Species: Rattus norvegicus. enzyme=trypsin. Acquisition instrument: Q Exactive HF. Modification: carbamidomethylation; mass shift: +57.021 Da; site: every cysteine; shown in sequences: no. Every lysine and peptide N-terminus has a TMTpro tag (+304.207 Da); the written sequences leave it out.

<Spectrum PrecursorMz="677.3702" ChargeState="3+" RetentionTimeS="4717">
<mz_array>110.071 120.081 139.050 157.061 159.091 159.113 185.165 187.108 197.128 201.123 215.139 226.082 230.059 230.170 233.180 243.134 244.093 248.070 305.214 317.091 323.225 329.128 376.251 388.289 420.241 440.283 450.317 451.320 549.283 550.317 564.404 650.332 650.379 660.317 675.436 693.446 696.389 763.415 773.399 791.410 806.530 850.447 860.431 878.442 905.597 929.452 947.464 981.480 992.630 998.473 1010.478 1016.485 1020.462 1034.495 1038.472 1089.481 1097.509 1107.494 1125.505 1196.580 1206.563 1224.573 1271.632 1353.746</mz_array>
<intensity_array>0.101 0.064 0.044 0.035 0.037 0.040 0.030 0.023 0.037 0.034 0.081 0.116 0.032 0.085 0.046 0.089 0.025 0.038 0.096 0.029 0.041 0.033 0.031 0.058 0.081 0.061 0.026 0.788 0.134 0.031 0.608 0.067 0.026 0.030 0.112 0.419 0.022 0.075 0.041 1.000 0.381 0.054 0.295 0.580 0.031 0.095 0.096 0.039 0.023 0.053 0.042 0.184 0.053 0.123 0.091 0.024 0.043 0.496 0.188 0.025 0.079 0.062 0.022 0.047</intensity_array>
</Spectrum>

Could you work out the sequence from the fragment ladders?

Precursor m/z = 677.3702, charge = 3+, neutral mass = 2029.089 Da.

The y-ion series, read from the C-terminus, with a start of 19.018 (water plus a proton):
y1 451.320: +432.302 = K(+304.21)
y2 564.404: +113.084 = L/I
y3 693.446: +129.042 = E
y4 806.530: +113.084 = L/I
y5 905.597: +99.067 = V
y6 992.630: +87.033 = S
Spacing between the final y ion and MH+: 1037.47 = a gap of unknown composition

Series: b; read from: N-terminus; start: a proton (1.007):
b1 420.241: +419.234 = D with the terminal +304.21
b2 549.283: +129.042 = E
b4 791.410: +242.127 = maybe E + L/I; order not shown
b5 878.442: +87.032 = S
b6 1038.472: +160.030 = C(+57.02)
b7 1125.505: +87.033 = S
b8 1224.573: +99.068 = V

What the steps support is DE<242.127>SCSVLELK; they leave the rest open. L is written for L/I.

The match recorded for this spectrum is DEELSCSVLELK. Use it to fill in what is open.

EL weighs 242.127, for the gap of 242.127.
Calculated mass 2029.090 Da; observed 2029.089 Da.

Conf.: high
Peak annotations: 451.32 = y1 | 564.40 = y2 | 693.45 = y3 | 806.53 = y4 | 905.60 = y5 | 992.63 = y6 | 420.24 = b1 | 549.28 = b2 | 791.41 = b4 | 878.44 = b5 | 1038.47 = b6 | 1125.51 = b7 | 1224.57 = b8 | 675.44 = y3-H2O | 660.32 = b3-H2O | 773.40 = b4-H2O | 860.43 = b5-H2O | 1020.46 = b6-H2O | 1107.49 = b7-H2O | 1206.56 = b8-H2O | 650.33 = a3 | 763.42 = a4 | 850.45 = a5 | 1010.48 = a6 | 1097.51 = a7 | 1196.58 = a8 | 159.11 = int(SV-CO) | 187.11 = int(SV) | 201.12 = int(LS) | 215.14 = int(EL-CO) | 230.06 = int(SC-H2O) | 243.13 = int(EL) | 248.07 = int(SC) | 305.21 = tag ion